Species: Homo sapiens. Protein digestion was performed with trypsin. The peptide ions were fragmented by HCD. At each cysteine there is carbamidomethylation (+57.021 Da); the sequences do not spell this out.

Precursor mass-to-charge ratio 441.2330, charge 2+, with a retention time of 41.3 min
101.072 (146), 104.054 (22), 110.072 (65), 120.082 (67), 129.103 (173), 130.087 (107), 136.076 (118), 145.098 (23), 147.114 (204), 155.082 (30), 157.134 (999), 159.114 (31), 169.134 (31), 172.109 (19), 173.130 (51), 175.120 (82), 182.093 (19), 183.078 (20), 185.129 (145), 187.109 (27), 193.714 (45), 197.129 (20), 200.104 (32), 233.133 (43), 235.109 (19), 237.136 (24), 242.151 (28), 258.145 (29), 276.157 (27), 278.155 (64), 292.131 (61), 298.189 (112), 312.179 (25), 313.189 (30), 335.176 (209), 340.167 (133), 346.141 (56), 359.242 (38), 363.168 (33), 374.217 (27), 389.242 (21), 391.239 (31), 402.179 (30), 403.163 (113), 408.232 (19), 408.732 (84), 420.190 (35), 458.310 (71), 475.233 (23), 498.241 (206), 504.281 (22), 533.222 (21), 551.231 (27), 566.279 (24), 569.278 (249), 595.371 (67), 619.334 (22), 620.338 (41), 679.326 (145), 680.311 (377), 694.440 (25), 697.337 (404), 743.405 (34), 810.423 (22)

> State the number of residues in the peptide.
Its length is 8 residues.

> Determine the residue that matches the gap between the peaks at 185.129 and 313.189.
Gap 128.060: glutamine (Q), residue mass 128.059.

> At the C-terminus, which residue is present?
K = lysine.

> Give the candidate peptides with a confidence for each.
AIQAYGMK
Est. probability: 99%

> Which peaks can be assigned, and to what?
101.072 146 imm(Q)
104.054 22 imm(M)
110.072 65 ?
120.082 67 ?
129.103 173 y1-H2O
130.087 107 y1-NH3
136.076 118 imm(Y)
145.098 23 ?
147.114 204 y1
155.082 30 ?
157.134 999 a2
159.114 31 ?
169.134 31 ?
172.109 19 internal QA-CO
173.130 51 ?
175.120 82 ?
182.093 19 ?
183.078 20 ?
185.129 145 b2
187.109 27 ?
193.714 45 ?
197.129 20 ?
200.104 32 internal QA
233.133 43 ?
235.109 19 internal AY
237.136 24 ?
242.151 28 internal IQ
258.145 29 ?
276.157 27 ?
278.155 64 y2
292.131 61 internal AYG
298.189 112 ?
312.179 25 ?
313.189 30 b3
335.176 209 y3
340.167 133 ?
346.141 56 ?
359.242 38 ?
363.168 33 internal QAY
374.217 27 ?
389.242 21 ?
391.239 31 ?
402.179 30 ?
403.163 113 ?
408.232 19 ?
408.732 84 ?
420.190 35 internal QAYG
458.310 71 ?
475.233 23 ?
498.241 206 y4
504.281 22 ?
533.222 21 ?
551.231 27 ?
566.279 24 ?
569.278 249 y5
595.371 67 ?
619.334 22 ?
620.338 41 ?
679.326 145 ?
680.311 377 y6-NH3
694.440 25 ?
697.337 404 y6
743.405 34 ?
810.423 22 y7
Likely co-fragmented peptide: VSVHVLAR, charge 2, m/z 440.77; its peaks: 175.120 -> y1; 187.109 -> b2; 359.242 -> y3; 458.310 -> y4; 595.371 -> y5; 694.440 -> y6